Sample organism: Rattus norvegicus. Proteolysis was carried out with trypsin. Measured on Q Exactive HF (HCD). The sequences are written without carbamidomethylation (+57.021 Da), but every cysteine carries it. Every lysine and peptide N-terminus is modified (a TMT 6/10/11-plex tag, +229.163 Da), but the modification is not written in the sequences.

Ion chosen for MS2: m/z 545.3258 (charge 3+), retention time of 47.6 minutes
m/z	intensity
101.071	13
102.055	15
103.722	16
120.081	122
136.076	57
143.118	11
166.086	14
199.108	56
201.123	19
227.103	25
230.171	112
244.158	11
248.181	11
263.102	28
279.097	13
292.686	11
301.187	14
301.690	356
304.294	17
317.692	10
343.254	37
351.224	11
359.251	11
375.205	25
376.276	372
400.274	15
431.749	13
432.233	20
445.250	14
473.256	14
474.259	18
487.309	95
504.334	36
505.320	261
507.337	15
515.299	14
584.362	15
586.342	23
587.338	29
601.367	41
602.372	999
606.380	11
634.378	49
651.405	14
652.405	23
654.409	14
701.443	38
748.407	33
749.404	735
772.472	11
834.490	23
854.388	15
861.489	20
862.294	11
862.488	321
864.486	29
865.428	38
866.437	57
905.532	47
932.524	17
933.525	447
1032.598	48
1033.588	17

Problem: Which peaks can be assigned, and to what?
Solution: y1+ +K 376.276 | y2+ +E 505.320 | y3+ +P 602.372 | y3++ 301.690 | y4+ +V 701.443 | y4++ 351.224 | y5+ +A 772.472 | b1+ +I 343.254 | b2+ +G 400.274 | b3+ +S 487.309 | b4+ +F 634.378 | b5+ +D 749.404 | b6+ +L 862.488 | b7+ +A 933.525 | b8+ +V 1032.598 | y1-NH3+ 359.251 | y2-H2O++ 244.158 | y3-H2O+ 584.362 | y3-H2O++ 292.686 | a4+ 606.380 | a6+ 834.490 | a7+ 905.532 | int(PE-CO) 199.108 | int(PE) 227.103 | int(FD) 263.102 | Imm-E 102.055 | Imm-F 120.081 | whole tag 230.171

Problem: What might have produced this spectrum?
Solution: IGSFDLAVPEK, 0.99

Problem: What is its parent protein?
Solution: Alpha-1,3/1,6-mannosyltransferase ALG2 (Alg2, A6KJG8), residues 205 to 215.